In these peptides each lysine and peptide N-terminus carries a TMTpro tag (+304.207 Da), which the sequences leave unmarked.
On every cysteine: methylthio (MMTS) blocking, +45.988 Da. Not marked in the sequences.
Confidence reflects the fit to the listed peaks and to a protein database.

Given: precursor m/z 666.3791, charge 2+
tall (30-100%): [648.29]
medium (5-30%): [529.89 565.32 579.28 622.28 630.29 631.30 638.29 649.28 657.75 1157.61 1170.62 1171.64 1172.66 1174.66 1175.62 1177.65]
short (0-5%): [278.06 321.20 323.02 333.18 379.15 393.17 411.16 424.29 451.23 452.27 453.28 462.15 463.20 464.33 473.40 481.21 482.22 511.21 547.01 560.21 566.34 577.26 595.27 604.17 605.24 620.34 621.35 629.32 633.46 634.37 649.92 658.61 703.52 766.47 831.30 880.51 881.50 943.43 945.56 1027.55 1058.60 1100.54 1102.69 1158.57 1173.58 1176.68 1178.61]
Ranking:
1. FNHQNIVR (90%)
Modifications: only the fixed ones; Molecular formula: C53[13C]7H95N17[15N]2O15; Explained intensity: 6%; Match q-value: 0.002
Fragment annotation: {"1157.61": "b(7)", "880.51": "y(7)", "452.27": "b(1)", "629.32": "y(5)", "1158.57": "b(7)+i", "881.50": "y(7)+i", "453.28": "b(1)+i"}

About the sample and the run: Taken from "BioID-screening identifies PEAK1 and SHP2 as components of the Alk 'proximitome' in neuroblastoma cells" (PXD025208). The sample derives from Homo sapiens. Conditions of this sample: strain: neuroblastoma cell line expressing inducible ALK-BirA*; material: cells; extract: streptavidin pull-down of biotinylated proteins. Protease used: trypsin. For these measurements the instrument was Orbitrap Fusion Lumos and fragmentation was done by CID. The fragment scans are low resolution (about ±0.5 m/z).